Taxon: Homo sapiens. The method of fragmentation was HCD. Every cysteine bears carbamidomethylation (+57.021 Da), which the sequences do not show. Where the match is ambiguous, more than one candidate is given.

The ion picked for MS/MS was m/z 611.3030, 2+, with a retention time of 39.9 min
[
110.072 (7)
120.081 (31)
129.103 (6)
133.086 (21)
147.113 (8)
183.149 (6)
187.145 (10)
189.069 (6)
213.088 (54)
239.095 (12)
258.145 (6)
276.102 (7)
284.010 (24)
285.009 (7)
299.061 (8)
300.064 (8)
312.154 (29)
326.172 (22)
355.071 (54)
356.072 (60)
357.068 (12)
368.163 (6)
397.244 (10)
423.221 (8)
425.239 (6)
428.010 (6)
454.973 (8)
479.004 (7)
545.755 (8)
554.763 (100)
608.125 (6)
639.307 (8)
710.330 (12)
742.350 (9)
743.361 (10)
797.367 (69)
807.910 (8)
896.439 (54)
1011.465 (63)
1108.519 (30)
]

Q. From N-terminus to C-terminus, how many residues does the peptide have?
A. 11 residues in total.

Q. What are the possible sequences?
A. LPDVSATDFEK
Certainty: very likely, 90%

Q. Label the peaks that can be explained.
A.
147.113 y1
423.221 y3
639.307 y5
710.330 y6
797.367 y7
896.439 y8
1011.465 y9
1108.519 y10
554.763 y10²⁺
326.172 b3
425.239 b4
129.103 y1-H2O
258.145 y2-H2O
545.755 y10-H2O²⁺
183.149 a2
397.244 a4
213.088 internal PD
312.154 internal PDV
120.081 imm F